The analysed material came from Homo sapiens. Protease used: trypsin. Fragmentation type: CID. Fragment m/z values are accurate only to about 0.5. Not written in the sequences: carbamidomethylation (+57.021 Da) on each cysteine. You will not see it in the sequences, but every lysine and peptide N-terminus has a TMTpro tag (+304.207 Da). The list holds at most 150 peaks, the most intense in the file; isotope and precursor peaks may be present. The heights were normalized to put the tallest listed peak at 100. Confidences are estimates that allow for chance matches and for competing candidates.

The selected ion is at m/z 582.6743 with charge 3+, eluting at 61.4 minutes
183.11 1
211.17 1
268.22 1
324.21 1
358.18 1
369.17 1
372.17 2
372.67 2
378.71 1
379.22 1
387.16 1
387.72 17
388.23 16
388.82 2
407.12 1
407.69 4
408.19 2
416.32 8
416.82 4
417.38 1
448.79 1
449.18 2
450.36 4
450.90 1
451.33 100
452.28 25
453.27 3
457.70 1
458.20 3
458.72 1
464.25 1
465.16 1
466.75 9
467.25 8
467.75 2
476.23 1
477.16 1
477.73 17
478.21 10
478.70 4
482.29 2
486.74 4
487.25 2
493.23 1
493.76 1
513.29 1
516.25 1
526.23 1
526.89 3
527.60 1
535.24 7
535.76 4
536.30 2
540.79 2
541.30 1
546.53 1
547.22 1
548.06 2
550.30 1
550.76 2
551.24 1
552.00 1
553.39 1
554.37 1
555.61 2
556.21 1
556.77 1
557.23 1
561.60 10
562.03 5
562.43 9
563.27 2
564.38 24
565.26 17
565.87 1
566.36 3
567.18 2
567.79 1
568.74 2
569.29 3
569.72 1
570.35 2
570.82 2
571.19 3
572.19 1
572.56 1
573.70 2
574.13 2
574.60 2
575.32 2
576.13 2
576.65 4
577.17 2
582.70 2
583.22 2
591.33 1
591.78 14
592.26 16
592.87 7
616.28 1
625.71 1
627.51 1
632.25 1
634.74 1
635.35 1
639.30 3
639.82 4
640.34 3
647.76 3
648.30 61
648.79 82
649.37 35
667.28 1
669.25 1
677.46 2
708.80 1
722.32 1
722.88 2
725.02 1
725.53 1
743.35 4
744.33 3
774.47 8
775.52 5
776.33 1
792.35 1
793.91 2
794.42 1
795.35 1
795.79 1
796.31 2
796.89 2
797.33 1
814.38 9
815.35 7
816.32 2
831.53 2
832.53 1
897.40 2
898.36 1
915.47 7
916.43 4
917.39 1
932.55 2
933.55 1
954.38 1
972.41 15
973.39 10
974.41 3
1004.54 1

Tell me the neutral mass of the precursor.
Result 1745.001 Da; calc: (m/z − 1.00728) × 3.

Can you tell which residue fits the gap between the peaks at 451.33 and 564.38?
For a gap of 113.05, the match is leucine or isoleucine (L/I), with residue mass 113.08.

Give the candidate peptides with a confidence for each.
1. M[Oxidation]QYATGPLLK (prob. 0.99)

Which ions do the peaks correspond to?
y4^2 (387.72), y5^2 (416.32), y1 (451.33), y6^2 (466.75), b6-H2O^2 (477.73), b6^2 (486.74), b7^2 (535.24), y2 (564.38), b8^2 (592.26), b9^2 (648.79), b3 (743.35), y4 (774.47), y4 isotope (775.52), b4 (814.38), b5 (915.47), b5 isotope (916.43), b6 (972.41), b6 isotope (973.39)

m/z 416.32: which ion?
At m/z 416.32 the ion is y5^2, which denotes the last 5 residues (GPLLK), charge 2+.

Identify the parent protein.
Thioredoxin reductase-like selenoprotein T (SELENOT, P62341), residues 33 to 42.

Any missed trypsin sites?
Missed cleavages: none.